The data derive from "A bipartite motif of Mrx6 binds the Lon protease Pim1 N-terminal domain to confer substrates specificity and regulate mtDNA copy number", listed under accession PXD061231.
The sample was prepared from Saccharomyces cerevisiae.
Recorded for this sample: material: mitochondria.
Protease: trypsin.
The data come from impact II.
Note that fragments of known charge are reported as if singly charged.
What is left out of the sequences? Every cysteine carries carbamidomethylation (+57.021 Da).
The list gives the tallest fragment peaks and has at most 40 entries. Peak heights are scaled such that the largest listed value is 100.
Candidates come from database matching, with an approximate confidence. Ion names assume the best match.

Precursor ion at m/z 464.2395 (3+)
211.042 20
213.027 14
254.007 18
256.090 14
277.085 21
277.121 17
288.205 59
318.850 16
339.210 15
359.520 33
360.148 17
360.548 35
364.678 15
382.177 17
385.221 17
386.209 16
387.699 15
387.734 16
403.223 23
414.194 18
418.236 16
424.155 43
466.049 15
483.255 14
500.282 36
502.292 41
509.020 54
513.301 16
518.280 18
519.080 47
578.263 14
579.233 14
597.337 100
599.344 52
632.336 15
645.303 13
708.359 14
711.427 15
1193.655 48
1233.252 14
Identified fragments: 403.22 = y3, 502.29 = y4, 599.34 = y5, 277.09 = b2, 424.16 = b3, 386.21 = y3-NH3, 360.15 = b3-CH4SO
Leading candidate: M[Oxidation]EFPGLTPVQQK (0.90)
Chemical formula: C62H99N15O19S; Theoretical neutral mass: 1389.6962 Da; Precursor error: +0.3 ppm